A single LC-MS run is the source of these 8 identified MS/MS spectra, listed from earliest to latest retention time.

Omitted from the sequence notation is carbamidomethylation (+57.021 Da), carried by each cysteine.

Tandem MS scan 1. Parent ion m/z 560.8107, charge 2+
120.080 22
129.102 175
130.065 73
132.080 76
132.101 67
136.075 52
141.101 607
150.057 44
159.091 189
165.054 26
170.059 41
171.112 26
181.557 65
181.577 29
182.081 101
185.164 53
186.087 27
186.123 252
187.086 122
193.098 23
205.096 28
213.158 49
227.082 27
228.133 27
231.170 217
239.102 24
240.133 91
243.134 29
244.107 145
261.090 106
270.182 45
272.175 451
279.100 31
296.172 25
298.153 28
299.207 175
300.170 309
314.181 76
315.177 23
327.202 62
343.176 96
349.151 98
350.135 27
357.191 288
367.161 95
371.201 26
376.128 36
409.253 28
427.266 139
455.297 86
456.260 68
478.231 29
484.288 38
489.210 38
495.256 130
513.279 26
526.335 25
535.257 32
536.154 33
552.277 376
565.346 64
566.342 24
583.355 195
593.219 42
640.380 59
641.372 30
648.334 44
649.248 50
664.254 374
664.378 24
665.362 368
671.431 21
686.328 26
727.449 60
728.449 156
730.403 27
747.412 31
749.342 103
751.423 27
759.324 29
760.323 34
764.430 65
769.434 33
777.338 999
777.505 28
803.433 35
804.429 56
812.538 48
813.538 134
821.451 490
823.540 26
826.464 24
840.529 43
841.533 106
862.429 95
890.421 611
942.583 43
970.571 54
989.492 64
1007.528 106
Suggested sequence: IWGVIGKQGY (confident, 99%)
Backbone bonds with an ion: 9 of 9 | Observed mass: 1119.607 Da
Labelled peaks:
m/z 136.075: Imm-Y
m/z 159.091: Imm-W
m/z 182.081: y1
m/z 239.102: y2
m/z 270.182: int(GVI)
m/z 272.175: a2
m/z 299.207: int(IGK)
m/z 300.170: b2
m/z 314.181: int(GKQ)
m/z 327.202: int(GVIG)
m/z 343.176: int(WGV)
m/z 349.151: y3-H2O
m/z 350.135: y3-NH3
m/z 357.191: b3
m/z 367.161: y3
m/z 371.201: int(GKQG)
m/z 427.266: int(IGKQ)
m/z 456.260: b4
m/z 478.231: y4-NH3
m/z 495.256: y4
m/z 552.277: y5
m/z 648.334: y6-NH3
m/z 665.362: y6
m/z 764.430: y7
m/z 804.429: y8-NH3
m/z 821.451: y8
m/z 1007.528: y9

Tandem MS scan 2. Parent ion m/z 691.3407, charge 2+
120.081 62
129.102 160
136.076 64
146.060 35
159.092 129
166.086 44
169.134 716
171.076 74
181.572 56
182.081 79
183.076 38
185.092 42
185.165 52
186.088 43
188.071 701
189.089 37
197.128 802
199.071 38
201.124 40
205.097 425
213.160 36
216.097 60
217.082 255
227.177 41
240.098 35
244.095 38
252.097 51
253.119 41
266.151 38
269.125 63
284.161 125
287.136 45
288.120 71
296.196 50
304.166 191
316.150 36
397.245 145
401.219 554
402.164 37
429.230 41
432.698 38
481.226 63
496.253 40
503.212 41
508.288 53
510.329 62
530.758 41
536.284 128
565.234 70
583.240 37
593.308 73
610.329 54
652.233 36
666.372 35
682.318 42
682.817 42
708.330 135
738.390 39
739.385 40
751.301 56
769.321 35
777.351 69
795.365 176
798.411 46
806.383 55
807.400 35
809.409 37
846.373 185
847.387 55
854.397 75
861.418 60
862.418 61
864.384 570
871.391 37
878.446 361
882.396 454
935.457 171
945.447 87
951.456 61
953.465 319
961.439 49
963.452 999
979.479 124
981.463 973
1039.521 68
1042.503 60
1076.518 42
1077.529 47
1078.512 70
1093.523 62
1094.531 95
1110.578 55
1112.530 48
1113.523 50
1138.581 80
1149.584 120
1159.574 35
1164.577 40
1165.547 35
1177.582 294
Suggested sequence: VLGEHGDSSVPVW (confident, 98%)
Backbone bonds with an ion: 9 of 12 | Observed mass: 1380.667 Da
Labelled peaks:
m/z 159.092: Imm-W
m/z 169.134: int(VP-CO)
m/z 185.165: a2
m/z 197.128: int(VP)
m/z 205.097: y1
m/z 213.160: b2
m/z 266.151: int(SVP-H2O)
m/z 284.161: int(SVP)
m/z 296.196: int(VPV)
m/z 304.166: y2
m/z 401.219: y3
m/z 432.698: b9-H2O++
m/z 508.288: a5
m/z 530.758: b11-H2O++
m/z 536.284: b5
m/z 593.308: b6
m/z 708.330: b7
m/z 777.351: b8-H2O
m/z 795.365: b8
m/z 854.397: a9
m/z 864.384: b9-H2O
m/z 882.396: b9
m/z 953.465: a10
m/z 963.452: b10-H2O
m/z 981.463: b10
m/z 1078.512: b11
m/z 1149.584: a12
m/z 1159.574: b12-H2O
m/z 1177.582: b12

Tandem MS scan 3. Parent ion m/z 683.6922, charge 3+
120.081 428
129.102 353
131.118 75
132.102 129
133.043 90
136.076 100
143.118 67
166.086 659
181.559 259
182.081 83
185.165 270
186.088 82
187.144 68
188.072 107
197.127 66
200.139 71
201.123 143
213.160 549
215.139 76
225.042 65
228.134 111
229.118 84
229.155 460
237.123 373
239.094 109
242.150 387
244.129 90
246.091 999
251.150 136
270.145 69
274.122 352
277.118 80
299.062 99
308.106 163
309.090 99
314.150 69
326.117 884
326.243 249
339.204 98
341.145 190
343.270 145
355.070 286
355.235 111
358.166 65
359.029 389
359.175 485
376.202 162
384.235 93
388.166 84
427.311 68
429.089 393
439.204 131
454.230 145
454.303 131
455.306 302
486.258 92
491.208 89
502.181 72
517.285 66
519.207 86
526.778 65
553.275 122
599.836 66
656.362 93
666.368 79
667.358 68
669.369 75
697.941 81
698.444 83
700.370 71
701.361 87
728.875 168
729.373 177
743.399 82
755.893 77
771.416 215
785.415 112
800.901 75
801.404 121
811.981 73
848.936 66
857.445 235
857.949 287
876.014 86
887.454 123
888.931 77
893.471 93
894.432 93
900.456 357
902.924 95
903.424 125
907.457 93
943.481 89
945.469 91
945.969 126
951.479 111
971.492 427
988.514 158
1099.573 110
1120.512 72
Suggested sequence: INRNTTAEAKVEEISGVAF (confident, 99%)
Backbone bonds with an ion: 13 of 18 | Observed mass: 2048.055 Da
Labelled peaks:
m/z 120.081: Imm-F
m/z 166.086: y1
m/z 200.139: a2
m/z 228.134: b2
m/z 237.123: y2
m/z 244.129: int(SGV)
m/z 384.235: b3
m/z 486.258: b9++
m/z 599.836: b11++
m/z 700.370: b6
m/z 728.875: b13++
m/z 729.373: b13++ isotope
m/z 771.416: b7
m/z 785.415: b14++
m/z 848.936: b16-NH3++
m/z 857.445: b16++
m/z 857.949: b16++ isotope
m/z 900.456: b8
m/z 971.492: b9
m/z 1099.573: b10

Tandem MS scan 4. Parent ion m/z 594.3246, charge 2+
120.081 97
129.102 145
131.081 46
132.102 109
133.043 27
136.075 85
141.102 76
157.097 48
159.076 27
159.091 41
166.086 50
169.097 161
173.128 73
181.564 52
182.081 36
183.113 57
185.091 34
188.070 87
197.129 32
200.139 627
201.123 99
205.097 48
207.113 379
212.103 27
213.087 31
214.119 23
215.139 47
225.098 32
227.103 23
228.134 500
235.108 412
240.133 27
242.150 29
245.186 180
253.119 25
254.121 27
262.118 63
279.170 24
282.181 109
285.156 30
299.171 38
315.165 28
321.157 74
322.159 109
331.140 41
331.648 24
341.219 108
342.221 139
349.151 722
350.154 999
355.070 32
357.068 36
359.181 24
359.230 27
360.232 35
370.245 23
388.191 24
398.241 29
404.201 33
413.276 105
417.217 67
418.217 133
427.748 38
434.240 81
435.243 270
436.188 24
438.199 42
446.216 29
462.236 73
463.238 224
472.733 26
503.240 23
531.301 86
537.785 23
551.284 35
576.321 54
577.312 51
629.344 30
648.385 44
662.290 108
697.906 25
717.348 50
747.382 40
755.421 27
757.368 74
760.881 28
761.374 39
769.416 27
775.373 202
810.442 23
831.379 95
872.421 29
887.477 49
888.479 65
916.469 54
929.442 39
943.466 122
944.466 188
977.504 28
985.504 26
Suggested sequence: HSPNPEIPALL (probable, 90%)
Backbone bonds with an ion: 6 of 10 | Observed mass: 1186.635 Da
Labelled peaks:
m/z 132.102: y1
m/z 225.098: b2
m/z 245.186: y2
m/z 331.648: b6++
m/z 388.191: b7++
m/z 413.276: y4
m/z 662.290: b6
m/z 747.382: a7
m/z 757.368: b7-H2O
m/z 775.373: b7
m/z 872.421: b8
m/z 943.466: b9

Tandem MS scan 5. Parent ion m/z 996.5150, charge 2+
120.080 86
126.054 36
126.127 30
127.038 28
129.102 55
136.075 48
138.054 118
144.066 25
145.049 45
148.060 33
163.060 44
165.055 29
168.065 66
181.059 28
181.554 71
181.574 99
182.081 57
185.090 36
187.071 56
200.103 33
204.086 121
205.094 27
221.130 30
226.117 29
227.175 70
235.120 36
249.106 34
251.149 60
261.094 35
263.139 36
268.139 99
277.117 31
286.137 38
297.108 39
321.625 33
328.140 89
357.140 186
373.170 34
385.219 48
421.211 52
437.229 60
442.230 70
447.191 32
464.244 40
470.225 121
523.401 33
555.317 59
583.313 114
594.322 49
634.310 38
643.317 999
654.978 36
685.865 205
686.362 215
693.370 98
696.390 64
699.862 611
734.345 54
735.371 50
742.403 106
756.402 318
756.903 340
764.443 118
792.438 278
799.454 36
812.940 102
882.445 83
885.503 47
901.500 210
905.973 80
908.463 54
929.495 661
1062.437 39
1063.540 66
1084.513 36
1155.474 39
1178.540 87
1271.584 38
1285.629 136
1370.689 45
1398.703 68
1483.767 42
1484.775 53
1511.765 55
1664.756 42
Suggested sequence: (-17.03)-QRPTGVAVHPSGDIIIADY (confident, 99%)
Backbone bonds with an ion: 12 of 18 | Observed mass: 1991.015 Da
Labelled peaks:
m/z 136.075: Imm-Y
m/z 182.081: y1
m/z 185.090: int(PS)
m/z 187.071: int(AD)
m/z 227.175: int(II)
m/z 235.120: int(HP)
m/z 268.139: b2
m/z 297.108: y2
m/z 357.140: int(PSGD)
m/z 373.170: int(SGDI)
m/z 470.225: int(PSGDI)
m/z 583.313: int(PSGDII)
m/z 594.322: y5
m/z 634.310: b13-H2O++
m/z 643.317: b13++
m/z 693.370: b7
m/z 699.862: b14++
m/z 735.371: y14++
m/z 756.402: b15++
m/z 756.903: b15++ isotope
m/z 764.443: a8
m/z 792.438: b8
m/z 812.940: b16++
m/z 901.500: a9
m/z 905.973: b18++
m/z 929.495: b9
m/z 1063.540: y10
m/z 1285.629: b13
m/z 1370.689: y13
m/z 1398.703: b14

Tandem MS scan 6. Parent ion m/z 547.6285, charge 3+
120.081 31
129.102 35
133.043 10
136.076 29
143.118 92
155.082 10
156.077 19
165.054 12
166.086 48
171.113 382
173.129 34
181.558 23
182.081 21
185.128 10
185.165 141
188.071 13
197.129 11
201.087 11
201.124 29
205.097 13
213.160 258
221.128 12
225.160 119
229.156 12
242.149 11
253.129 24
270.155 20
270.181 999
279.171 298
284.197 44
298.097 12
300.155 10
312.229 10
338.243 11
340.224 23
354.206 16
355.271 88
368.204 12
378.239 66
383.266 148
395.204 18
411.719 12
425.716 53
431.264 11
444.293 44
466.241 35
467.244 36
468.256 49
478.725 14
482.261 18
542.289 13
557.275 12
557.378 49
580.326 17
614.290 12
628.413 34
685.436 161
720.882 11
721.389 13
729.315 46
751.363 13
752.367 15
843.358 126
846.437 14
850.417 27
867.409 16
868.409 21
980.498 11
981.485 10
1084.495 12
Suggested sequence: ERAEAGDNLGALVRGL (probable, 90%)
Backbone bonds with an ion: 7 of 15 | Observed mass: 1639.864 Da
Labelled peaks:
m/z 171.113: y2-H2O
m/z 444.293: y4
m/z 478.725: b9++
m/z 557.378: y5
m/z 614.290: b6
m/z 628.413: y6
m/z 685.436: y7
m/z 729.315: b7
m/z 843.358: b8
m/z 1084.495: b11

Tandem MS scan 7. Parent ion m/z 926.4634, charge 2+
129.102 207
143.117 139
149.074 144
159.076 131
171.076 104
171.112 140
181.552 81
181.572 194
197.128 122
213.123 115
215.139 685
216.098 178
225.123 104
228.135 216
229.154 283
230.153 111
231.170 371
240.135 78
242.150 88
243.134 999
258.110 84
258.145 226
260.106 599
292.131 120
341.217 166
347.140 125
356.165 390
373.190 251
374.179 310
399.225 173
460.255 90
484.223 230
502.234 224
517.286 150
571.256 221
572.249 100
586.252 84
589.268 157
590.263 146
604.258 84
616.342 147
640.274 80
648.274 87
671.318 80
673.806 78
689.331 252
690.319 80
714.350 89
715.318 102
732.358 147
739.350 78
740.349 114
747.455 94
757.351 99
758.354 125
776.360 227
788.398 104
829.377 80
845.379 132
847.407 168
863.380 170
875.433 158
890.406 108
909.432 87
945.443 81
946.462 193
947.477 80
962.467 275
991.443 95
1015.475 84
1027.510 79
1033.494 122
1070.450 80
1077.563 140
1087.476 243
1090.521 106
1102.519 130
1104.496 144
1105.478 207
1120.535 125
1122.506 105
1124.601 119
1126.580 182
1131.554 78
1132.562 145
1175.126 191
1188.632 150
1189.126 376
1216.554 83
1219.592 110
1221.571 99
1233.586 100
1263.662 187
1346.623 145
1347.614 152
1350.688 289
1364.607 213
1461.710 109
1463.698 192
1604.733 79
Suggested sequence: ELMQSSVDNTKMVSAVL (confident, 99%)
Backbone bonds with an ion: 11 of 16 | Observed mass: 1850.912 Da
Labelled peaks:
m/z 215.139: a2
m/z 225.123: b2-H2O
m/z 231.170: y2
m/z 240.135: int(VSA-H2O)
m/z 243.134: b2
m/z 258.145: int(VSA)
m/z 347.140: int(MQS)
m/z 356.165: b3-H2O
m/z 373.190: int(LMQ)
m/z 374.179: b3
m/z 484.223: b4-H2O
m/z 502.234: b4
m/z 571.256: b5-H2O
m/z 572.249: b5-NH3
m/z 589.268: b5
m/z 673.806: b12-H2O++
m/z 732.358: b13++
m/z 747.455: y7
m/z 757.351: b7-H2O
m/z 890.406: b8
m/z 1077.563: y10
m/z 1087.476: b10-H2O
m/z 1105.478: b10
m/z 1216.554: b11-NH3
m/z 1233.586: b11
m/z 1263.662: y12
m/z 1346.623: b12-H2O
m/z 1347.614: b12-NH3
m/z 1350.688: y13
m/z 1364.607: b12
m/z 1461.710: y14-NH3
m/z 1463.698: b13
m/z 1604.733: b15-NH3

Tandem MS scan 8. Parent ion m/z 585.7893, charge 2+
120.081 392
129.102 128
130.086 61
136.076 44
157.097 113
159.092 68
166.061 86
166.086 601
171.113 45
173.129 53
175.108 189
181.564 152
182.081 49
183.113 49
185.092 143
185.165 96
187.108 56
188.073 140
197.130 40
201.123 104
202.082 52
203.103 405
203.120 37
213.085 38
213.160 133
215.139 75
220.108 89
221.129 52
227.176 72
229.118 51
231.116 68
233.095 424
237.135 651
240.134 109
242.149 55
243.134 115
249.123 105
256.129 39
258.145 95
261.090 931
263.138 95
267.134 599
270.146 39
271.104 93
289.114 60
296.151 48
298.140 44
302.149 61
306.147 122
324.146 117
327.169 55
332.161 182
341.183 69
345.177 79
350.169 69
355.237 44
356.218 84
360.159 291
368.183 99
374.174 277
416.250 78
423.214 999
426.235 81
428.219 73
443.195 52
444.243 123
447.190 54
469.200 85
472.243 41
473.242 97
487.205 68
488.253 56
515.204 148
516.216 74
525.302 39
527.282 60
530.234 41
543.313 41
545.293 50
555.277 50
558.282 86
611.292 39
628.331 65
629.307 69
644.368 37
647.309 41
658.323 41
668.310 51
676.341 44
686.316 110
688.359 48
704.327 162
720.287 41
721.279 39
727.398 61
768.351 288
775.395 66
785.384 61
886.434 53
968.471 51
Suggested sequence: MEVSSLGVTTF (confident, 99%)
Backbone bonds with an ion: 8 of 10 | Observed mass: 1169.564 Da
Labelled peaks:
m/z 120.081: Imm-F
m/z 166.086: y1
m/z 233.095: a2
m/z 240.134: int(SLG-H2O)
m/z 249.123: y2-H2O
m/z 258.145: int(SLG)
m/z 261.090: b2
m/z 267.134: y2
m/z 332.161: a3
m/z 345.177: int(SSLG)
m/z 350.169: y3-H2O
m/z 360.159: b3
m/z 368.183: y3
m/z 447.190: b4
m/z 516.216: b5-H2O
m/z 647.309: b6
m/z 686.316: b7-H2O
m/z 704.327: b7
m/z 785.384: b8-H2O
m/z 886.434: b9-H2O

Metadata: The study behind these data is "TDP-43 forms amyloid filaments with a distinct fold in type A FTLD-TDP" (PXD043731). In terms of species, the sample is from Homo sapiens. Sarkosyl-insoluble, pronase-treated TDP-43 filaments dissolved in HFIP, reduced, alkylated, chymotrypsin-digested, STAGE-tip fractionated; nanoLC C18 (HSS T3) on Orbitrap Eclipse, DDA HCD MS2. The digest was prepared with chymotrypsin. The peptide ions were fragmented by HCD; the mass spectrometer was Orbitrap Eclipse.